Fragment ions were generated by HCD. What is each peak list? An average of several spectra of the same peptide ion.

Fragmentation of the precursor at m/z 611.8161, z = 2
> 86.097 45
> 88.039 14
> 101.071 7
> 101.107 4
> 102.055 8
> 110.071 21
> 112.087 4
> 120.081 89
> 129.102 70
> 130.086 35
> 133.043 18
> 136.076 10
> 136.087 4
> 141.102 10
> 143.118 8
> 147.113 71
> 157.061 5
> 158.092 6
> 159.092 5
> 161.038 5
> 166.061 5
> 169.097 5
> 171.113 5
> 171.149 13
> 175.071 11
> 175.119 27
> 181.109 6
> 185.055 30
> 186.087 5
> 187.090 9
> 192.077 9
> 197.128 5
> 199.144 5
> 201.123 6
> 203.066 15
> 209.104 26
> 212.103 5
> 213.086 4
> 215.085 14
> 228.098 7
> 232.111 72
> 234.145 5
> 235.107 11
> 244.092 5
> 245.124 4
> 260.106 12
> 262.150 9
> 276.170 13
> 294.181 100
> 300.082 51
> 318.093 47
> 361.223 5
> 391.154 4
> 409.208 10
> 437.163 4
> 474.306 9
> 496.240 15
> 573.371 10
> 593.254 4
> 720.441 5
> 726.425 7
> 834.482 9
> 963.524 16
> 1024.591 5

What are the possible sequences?
* C(cam)VENFVLVSR [99%]

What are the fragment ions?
[(86.10, "imm L/I"), (102.06, "imm E"), (112.09, "imm R-NH3"), (120.08, "imm F"), (133.04, "a1"), (158.09, "y1-NH3"), (175.12, "y1"), (232.11, "a2"), (245.12, "y2-NH3"), (260.11, "b2"), (262.15, "y2"), (361.22, "y3"), (474.31, "y4"), (573.37, "y5"), (720.44, "y6"), (834.48, "y7"), (963.52, "y8")]